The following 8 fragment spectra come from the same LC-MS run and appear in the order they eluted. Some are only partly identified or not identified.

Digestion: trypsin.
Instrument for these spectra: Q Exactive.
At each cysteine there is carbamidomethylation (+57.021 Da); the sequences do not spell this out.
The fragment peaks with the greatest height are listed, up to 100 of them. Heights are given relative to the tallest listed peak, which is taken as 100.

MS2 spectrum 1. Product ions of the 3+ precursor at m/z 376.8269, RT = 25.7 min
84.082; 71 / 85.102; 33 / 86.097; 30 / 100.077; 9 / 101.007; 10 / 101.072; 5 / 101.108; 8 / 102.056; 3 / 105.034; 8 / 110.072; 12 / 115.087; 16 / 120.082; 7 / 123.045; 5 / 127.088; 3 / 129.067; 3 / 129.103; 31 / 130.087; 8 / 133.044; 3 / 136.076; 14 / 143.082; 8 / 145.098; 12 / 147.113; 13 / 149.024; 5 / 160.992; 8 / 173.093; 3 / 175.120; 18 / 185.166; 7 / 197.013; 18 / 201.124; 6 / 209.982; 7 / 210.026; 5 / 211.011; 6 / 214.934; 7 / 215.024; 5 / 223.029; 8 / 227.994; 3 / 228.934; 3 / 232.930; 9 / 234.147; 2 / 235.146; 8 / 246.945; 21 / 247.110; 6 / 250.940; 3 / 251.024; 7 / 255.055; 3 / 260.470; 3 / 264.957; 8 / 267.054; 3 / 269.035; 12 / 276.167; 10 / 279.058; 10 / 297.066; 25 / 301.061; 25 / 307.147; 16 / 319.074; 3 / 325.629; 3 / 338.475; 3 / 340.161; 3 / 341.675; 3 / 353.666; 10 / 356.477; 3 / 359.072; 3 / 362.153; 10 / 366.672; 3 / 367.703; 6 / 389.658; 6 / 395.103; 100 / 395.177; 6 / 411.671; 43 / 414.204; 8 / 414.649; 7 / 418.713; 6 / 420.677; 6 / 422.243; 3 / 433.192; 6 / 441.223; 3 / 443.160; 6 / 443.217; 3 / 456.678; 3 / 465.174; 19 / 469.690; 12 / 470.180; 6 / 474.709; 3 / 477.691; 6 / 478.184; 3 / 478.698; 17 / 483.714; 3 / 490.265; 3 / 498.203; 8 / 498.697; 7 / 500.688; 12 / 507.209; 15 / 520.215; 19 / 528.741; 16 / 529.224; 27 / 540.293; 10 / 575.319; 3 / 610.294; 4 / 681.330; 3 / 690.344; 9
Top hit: unassigned
Neutral mass: 1127.459 Da

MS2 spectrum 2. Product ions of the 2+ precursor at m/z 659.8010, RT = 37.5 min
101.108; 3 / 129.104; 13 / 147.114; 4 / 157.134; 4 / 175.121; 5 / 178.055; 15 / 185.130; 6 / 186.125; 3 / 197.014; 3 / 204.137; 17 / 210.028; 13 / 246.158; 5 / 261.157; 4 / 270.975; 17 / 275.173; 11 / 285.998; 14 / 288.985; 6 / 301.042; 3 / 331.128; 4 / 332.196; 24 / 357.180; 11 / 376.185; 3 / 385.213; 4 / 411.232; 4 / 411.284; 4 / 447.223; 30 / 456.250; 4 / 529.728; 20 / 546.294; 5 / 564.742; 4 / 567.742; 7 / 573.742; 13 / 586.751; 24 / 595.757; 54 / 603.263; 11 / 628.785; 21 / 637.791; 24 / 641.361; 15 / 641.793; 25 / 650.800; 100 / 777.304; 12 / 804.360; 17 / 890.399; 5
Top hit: IATNDKYVDGGK and a calcium ion in place of two protons (+37.947 Da), position not fixed by the fragments
Reliability: probable, 90%
Neutral mass: 1317.587 Da
What each peak is:
- immonium K, 101.108
- y1-H2O, 129.104
- y1, 147.114
- a2, 157.134
- b2, 185.130
- y2-H2O, 186.125
- y2, 204.137
- y3, 261.157
- internal TND, 331.128
- b9^2, 529.728
- y10^2, 567.742
- b11^2, 586.751
- y11^2, 603.263
- prec-H2O^2, 650.800
- y7, 804.360

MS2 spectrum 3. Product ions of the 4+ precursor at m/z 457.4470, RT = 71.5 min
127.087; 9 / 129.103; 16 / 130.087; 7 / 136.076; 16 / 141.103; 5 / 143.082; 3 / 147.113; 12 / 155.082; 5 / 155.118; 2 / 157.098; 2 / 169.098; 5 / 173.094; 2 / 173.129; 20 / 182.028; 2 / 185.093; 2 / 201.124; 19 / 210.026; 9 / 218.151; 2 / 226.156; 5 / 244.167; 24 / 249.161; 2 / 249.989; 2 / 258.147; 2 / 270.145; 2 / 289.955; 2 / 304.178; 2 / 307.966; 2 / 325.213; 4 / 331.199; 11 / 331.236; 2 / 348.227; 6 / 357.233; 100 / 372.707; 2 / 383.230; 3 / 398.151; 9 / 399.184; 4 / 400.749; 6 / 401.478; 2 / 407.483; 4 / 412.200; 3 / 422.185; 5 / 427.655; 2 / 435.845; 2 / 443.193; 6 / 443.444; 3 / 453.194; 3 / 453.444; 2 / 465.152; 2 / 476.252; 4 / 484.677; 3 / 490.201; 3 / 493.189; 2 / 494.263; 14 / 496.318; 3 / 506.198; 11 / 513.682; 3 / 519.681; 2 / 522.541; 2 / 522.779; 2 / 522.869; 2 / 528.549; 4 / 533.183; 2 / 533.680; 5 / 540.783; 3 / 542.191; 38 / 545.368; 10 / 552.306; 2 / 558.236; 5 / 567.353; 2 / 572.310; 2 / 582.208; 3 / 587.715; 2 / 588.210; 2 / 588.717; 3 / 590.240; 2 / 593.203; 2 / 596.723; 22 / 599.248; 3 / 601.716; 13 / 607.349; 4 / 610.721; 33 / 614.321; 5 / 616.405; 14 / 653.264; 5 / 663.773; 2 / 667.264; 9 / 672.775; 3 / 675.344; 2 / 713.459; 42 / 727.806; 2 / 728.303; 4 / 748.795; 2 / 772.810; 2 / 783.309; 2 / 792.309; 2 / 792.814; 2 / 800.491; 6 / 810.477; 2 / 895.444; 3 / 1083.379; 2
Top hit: GPAEQFGENDHIYSPK, carrying a calcium ion in place of two protons (+37.947 Da) at an undetermined site
Reliability: probable, 90%
Neutral mass: 1825.759 Da
What each peak is:
- a2, 127.087
- y1-H2O, 129.103
- y1-NH3, 130.087
- immonium Y, 136.076
- y1, 147.113
- b2, 155.082
- y3-H2O^2, 157.098
- y2-H2O, 226.156
- y2, 244.167
- y5^2, 304.178
- y3, 331.199
- y6^2, 372.707
- y15^4, 443.193
- y15^4 M+1, 443.444
- prec-NH3^4, 453.194
- prec-NH3^4 M+1, 453.444
- y4-H2O, 476.252
- y4, 494.263
- y14^3, 558.236
- y10-H2O^2, 590.240
- y10^2, 599.248
- b11-H2O^2, 601.716
- y5, 607.349
- b11^2, 610.721
- y11-H2O^2, 663.773
- b12^2, 667.264
- y12-H2O^2, 727.806
- y12-NH3^2, 728.303
- b13^2, 748.795
- b14-H2O^2, 783.309
- b14^2, 792.309
- y13-NH3^2, 792.814
- b10, 1083.379

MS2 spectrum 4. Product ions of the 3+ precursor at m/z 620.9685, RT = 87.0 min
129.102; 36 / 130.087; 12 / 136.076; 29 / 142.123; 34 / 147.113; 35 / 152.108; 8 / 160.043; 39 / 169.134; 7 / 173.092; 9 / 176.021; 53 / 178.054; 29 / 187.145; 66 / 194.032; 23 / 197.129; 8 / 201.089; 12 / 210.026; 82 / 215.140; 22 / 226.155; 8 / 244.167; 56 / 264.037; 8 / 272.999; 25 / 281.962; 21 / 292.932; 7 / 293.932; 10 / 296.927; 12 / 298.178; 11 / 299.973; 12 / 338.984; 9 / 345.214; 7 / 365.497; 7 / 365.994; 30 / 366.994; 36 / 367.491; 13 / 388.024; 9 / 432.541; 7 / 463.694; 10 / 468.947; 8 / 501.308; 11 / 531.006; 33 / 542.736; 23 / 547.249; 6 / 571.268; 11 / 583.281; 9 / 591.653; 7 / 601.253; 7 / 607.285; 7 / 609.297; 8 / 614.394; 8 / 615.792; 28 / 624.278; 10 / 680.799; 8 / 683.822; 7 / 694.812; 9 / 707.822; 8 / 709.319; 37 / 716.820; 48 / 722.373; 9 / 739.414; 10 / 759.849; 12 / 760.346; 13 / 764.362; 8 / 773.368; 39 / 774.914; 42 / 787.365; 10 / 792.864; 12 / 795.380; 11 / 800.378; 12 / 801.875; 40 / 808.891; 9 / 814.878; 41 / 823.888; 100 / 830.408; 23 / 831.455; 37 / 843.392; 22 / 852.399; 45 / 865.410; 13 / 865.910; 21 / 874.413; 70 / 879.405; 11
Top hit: LTTLSDEQASYIGVTPK, carrying a calcium ion in place of two protons (+37.947 Da) at an undetermined site
Reliability: probable, 90%
Neutral mass: 1859.884 Da
What each peak is:
- y1-H2O, 129.102
- y1-NH3, 130.087
- immonium Y, 136.076
- y1, 147.113
- a2, 187.145
- b2-H2O, 197.129
- b2, 215.140
- y2-H2O, 226.155
- y2, 244.167
- b3-H2O, 298.178
- y3, 345.214
- y5, 501.308
- y16^3, 583.281
- y11-NH3^2, 607.285
- y6, 614.394
- y11^2, 615.792
- y13-H2O^2, 707.822
- y13^2, 716.820
- y14-H2O^2, 764.362
- y14^2, 773.368
- y15-H2O^2, 814.878
- y15^2, 823.888
- y16-H2O^2, 865.410
- y16-NH3^2, 865.910
- y16^2, 874.413

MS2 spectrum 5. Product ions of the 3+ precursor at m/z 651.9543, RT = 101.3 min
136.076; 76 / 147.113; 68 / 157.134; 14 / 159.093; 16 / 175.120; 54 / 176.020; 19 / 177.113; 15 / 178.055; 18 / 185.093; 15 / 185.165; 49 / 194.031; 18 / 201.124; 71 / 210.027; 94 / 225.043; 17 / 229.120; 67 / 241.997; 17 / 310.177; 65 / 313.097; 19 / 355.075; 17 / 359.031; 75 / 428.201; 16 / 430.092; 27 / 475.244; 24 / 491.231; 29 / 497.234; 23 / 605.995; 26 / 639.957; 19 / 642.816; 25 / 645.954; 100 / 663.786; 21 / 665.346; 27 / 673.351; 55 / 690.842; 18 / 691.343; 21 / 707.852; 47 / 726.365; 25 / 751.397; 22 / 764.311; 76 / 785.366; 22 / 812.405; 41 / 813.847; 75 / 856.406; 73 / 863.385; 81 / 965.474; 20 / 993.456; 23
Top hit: EVVVSDIEEAGDHDVFR + a calcium ion in place of two protons (+37.947 Da) (site open)
Reliability: possible, 40%
Also possible: anything else (possible, 60%)
Neutral mass: 1952.841 Da
What each peak is:
- y1, 175.120
- a2, 201.124
- b2, 229.120
- b3-H2O, 310.177
- prec-H2O^3, 645.954
- y5, 673.351
- y13^2, 764.311
- y14^2, 813.847
- y15^2, 863.385

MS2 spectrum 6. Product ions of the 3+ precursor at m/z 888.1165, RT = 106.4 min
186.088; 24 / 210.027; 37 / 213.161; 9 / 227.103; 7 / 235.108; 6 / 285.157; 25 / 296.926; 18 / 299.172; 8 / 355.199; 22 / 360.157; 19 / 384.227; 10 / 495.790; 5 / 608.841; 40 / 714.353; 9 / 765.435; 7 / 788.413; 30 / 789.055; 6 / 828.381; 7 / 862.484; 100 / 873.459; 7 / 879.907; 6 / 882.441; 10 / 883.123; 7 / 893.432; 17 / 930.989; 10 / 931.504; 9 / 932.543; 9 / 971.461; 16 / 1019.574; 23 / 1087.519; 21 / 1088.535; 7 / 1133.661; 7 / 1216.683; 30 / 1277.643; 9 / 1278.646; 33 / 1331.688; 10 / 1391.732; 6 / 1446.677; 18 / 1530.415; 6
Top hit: ANITCNKN(+0.98)GIPFDPEKPFVTSGVR
Reliability: probable, 85%
Also possible: anything else (unlikely, 15%)
Chemical formula: C117H184N32O37S
Calculated mass: 2661.3221 Da
Error: +2.1 ppm
Neutral mass: 2661.328 Da
Order not shown by the fragments: A1-N2, T4-K7, G9-I10, P11-F12, P14-E15, F18-R24
What each peak is:
- b2, 186.088
- internal PE, 227.103
- b3, 299.172
- internal PEK, 355.199
- internal PFD, 360.157
- y9^2, 495.790
- y11^2, 608.841
- internal PFDPEK, 714.353
- y7, 765.435
- y14^2, 788.413
- b15-NH3^2, 828.381
- y8, 862.484
- y16^2, 873.459
- prec-NH3^3, 882.441
- y17^2, 930.989
- b10, 1087.519
- y11, 1216.683
- y12, 1331.688
- b13, 1446.677

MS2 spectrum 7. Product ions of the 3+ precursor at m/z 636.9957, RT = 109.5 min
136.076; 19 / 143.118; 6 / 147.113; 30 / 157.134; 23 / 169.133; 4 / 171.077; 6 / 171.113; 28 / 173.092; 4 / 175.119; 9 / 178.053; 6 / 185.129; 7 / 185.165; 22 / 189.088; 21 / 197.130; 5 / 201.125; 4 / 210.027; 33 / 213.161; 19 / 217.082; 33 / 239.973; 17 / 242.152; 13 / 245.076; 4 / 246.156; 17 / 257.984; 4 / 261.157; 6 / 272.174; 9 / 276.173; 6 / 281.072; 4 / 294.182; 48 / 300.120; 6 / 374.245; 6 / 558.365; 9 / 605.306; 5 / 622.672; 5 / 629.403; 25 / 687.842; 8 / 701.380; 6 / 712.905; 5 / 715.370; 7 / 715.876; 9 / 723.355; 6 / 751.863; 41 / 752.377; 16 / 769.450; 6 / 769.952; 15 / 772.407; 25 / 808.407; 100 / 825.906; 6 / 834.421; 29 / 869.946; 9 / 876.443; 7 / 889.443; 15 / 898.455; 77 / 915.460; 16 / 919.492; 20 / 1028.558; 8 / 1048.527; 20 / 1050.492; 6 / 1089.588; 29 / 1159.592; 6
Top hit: none found
Neutral mass: 1907.965 Da

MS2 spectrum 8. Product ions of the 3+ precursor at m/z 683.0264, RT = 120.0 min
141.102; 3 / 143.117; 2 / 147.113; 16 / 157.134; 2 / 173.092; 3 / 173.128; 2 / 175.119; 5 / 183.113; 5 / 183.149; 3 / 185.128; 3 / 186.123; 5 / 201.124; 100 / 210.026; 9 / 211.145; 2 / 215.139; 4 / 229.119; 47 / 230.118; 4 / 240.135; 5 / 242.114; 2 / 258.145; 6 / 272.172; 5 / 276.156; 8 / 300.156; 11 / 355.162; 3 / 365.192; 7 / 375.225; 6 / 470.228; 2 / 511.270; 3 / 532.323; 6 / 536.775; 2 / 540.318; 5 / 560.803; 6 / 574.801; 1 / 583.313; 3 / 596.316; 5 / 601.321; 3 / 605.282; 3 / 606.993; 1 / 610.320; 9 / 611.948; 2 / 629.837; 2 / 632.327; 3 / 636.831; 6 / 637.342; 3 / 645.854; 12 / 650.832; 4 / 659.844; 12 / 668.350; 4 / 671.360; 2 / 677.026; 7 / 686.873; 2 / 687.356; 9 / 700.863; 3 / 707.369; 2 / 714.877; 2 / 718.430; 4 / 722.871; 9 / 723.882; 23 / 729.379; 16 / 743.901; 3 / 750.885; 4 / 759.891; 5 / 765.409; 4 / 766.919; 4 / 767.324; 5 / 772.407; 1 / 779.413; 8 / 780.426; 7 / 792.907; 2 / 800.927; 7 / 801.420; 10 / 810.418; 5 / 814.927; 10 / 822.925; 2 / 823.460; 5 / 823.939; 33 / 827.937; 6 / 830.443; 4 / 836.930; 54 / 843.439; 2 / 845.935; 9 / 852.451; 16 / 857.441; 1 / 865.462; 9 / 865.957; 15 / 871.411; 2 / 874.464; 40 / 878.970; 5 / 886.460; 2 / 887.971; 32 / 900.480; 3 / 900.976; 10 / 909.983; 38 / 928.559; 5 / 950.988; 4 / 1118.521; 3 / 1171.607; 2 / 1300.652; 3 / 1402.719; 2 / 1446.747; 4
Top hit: unassigned
Neutral mass: 2046.057 Da